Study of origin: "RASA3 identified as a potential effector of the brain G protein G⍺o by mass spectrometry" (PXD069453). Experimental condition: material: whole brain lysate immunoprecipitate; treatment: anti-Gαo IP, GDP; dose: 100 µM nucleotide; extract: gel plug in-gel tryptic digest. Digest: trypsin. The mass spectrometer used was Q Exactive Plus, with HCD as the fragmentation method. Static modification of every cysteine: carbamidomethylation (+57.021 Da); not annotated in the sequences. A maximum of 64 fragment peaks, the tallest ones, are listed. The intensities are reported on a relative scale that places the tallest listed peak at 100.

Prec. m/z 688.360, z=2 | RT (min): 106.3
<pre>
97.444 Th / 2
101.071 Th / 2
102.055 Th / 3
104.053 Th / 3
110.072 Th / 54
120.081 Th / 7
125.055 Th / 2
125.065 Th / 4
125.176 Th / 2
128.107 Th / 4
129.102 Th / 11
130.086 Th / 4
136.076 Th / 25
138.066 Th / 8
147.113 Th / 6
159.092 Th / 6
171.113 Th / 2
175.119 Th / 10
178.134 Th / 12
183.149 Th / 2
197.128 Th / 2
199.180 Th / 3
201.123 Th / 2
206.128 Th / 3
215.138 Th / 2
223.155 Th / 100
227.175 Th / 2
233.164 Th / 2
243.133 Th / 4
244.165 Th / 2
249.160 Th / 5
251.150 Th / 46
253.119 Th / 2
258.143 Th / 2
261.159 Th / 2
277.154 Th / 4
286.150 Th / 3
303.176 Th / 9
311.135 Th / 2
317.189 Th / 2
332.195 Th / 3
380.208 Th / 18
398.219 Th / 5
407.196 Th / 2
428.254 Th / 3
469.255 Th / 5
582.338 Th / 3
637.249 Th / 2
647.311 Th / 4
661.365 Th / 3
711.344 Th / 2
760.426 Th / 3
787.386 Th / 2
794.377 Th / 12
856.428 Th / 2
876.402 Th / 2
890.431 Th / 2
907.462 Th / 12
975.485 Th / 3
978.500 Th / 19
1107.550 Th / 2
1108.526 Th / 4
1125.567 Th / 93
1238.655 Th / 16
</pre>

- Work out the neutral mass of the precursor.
  First m/z − 1.00728, then × 2: 1374.705 Da.

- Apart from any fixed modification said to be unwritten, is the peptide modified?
  No modifications to list.

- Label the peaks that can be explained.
  175.119 = y1 +R, 303.176 = y2 +Q, 647.311 = y5 +NTE, 794.377 = y6 +F, 907.462 = y7 +L, 978.500 = y8 +A, 1125.567 = y9 +F, 1238.655 = y10 +I, 251.150 = b2 +HI, 398.219 = b3 +F, 469.255 = b4 +A, 582.338 = b5 +L, 286.150 = y2-NH3, 890.431 = y7-NH3, 1107.550 = y9-H2O, 380.208 = b3-H2O, 223.155 = a2, 233.164 = internal IF-CO, 261.159 = internal IF, 332.195 = internal IFA, 101.071 = Imm-Q, 102.055 = Imm-E, 110.072 = Imm-H, 120.081 = Imm-F

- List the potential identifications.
  1) HIFALFNTEQR (confidence 0.99)

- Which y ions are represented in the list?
  y1, y2, y5, y6, y7, y8, y9 and y10.

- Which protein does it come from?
  Dynamin-1 (Dnm1, P39053), residues 584 to 594.

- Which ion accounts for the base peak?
  Identity of m/z 223.155: a2 - the first 2 residues (HI), charge 1+, minus CO.